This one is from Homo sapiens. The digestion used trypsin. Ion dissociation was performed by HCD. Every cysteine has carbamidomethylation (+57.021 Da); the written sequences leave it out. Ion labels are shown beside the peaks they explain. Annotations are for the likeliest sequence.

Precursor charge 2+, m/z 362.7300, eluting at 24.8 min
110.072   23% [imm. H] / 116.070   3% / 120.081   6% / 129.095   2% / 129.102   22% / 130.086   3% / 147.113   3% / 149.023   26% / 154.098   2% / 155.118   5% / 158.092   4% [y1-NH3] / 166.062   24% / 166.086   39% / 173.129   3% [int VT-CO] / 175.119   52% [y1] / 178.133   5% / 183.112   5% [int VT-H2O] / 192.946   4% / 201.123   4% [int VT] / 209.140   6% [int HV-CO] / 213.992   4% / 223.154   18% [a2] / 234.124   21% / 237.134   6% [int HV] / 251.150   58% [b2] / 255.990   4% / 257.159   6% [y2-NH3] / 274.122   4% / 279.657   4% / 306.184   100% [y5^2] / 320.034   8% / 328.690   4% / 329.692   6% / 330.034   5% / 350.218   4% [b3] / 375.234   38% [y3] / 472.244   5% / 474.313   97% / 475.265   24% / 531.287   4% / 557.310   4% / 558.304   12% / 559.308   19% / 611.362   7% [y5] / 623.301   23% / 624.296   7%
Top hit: LHVTVR
How sure: speculative, 35%
Also possible: IHVTVR (speculative, 35%)